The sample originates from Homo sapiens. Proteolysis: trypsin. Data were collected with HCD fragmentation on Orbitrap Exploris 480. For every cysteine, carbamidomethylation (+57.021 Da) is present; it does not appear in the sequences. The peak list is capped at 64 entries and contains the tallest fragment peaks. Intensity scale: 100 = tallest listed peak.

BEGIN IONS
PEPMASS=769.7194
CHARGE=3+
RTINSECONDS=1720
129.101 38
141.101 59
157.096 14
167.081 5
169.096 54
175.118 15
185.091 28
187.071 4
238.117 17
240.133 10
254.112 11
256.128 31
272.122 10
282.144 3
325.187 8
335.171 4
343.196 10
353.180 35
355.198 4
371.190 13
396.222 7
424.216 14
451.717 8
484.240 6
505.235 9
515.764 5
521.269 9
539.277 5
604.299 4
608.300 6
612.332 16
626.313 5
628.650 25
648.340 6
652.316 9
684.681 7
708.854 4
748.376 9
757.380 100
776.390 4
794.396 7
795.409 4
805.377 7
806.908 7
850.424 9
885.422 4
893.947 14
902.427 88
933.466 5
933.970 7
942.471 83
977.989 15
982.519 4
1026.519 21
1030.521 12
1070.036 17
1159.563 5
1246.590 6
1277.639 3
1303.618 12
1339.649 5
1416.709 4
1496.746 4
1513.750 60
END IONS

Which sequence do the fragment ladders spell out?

From precursor m/z 769.7194 and charge 3+, the neutral mass comes to 2306.136 Da.

y ladder (C-terminus first), start = water + proton (19.018):
y1 175.118: +156.100 = R
y(n) 505.235: +330.117 = a gap, left open
y(n) 604.299: +99.064 = V
y(n) 805.377: +201.078 = perhaps N + S (order unknown)
y(n) 902.427: +97.050 = P
y(n) 1030.521: +128.094 = K
y(n) 1159.563: +129.042 = E
y(n) 1246.590: +87.027 = S
y(n) 1303.618: +57.028 = G
y(n) 1416.709: +113.091 = L/I
y(n) 1513.750: +97.041 = P
Interval from the last y ion to the full peptide (MH+): 793.39 = a gap, left open

The b ladder begins at 1.007 (a proton) and is read from the N-terminus:
b2 169.096: +168.089 = perhaps A + P (order unknown)
b3 256.128: +87.032 = S
b4 353.180: +97.052 = P
b5 424.216: +71.036 = A
b6 521.269: +97.053 = P
b7 608.300: +87.031 = S
b(n) 794.396: +186.096 = perhaps W, or S + V (order unknown)
b(n) 1277.639: +483.243 = a gap, left open

Together the steps give <168.089>SPAPS<186.096>PLGSEKP<201.078>V<330.117>R, with each open stretch written as its mass. Leu and Ile weigh the same, so both are written L.

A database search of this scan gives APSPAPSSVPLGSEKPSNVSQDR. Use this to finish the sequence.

168.089 = AP (calculated 168.090)
186.096 = SV (calculated 186.100)
201.078 = SN (calculated 201.075)
330.117 = SQD (calculated 330.118)
Its calculated mass is 2306.150 Da, and the precursor gives 2306.136.

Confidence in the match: high, 98%
Peak labels: 175.118 -> y1; 505.235 -> y4; 604.299 -> y5; 805.377 -> y7; 902.427 -> y8; 451.717 -> y8 2+; 1030.521 -> y9; 515.764 -> y9 2+; 1159.563 -> y10; 1246.590 -> y11; 1303.618 -> y12; 652.316 -> y12 2+; 1416.709 -> y13; 708.854 -> y13 2+; 1513.750 -> y14; 757.380 -> y14 2+; 806.908 -> y15 2+; 850.424 -> y16 2+; 893.947 -> y17 2+; 942.471 -> y18 2+; 977.989 -> y19 2+; 1026.519 -> y20 2+; 684.681 -> y20 3+; 1070.036 -> y21 2+; 169.096 -> b2; 256.128 -> b3; 353.180 -> b4; 424.216 -> b5; 521.269 -> b6; 608.300 -> b7; 794.396 -> b9; 1277.639 -> b14; 795.409 -> b17 2+; 748.376 -> y14-H2O 2+; 933.466 -> y18-H2O 2+; 238.117 -> b3-H2O; 335.171 -> b4-H2O; 776.390 -> b9-H2O; 141.101 -> a2; 325.187 -> a4; 396.222 -> a5; 157.096 -> PS-CO internal; 167.081 -> PS-H2O internal; 185.091 -> PS internal; 254.112 -> PSS-H2O internal; 272.122 -> PSS internal; 282.144 -> PSP internal; 355.198 -> EKP internal; 371.190 -> PSSV internal; 484.240 -> PLGSE internal; 539.277 -> PAPSSV internal; 612.332 -> PLGSEK internal; 933.970 -> y18-H2O 2+ 13C